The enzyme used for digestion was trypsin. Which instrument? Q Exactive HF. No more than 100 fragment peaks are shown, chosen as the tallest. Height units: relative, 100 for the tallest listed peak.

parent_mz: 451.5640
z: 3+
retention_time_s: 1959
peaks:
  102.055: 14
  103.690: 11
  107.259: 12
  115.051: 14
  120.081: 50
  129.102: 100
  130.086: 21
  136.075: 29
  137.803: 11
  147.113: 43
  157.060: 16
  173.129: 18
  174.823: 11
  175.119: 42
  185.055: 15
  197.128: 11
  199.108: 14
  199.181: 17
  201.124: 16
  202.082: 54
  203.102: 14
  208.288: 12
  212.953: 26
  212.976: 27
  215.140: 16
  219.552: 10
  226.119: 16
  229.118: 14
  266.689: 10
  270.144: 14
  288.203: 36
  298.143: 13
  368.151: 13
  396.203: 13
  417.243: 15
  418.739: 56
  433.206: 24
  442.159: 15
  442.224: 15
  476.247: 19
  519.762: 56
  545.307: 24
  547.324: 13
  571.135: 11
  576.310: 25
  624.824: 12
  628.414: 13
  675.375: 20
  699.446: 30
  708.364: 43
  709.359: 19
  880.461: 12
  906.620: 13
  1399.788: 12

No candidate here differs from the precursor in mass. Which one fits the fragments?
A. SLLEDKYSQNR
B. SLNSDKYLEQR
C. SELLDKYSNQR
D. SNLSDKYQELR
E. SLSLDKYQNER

Answer: D
Ion types: b and y; matched: 2 for A, 7 for B, 1 for C, 10 for D and 2 for E.

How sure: 0.99
What each peak is: 418.739 is y6²⁺, 519.762 is y8²⁺, 202.082 is b2, 708.364 is y5, 175.119 is y1, 288.203 is y2, 136.075 is immonium Y, 576.310 is y9²⁺, 545.307 is y4, 476.247 is y7²⁺, 185.055 is b2-NH3, 417.243 is y3, 102.055 is immonium E, 298.143 is b3-NH3, 624.824 is y10-NH3²⁺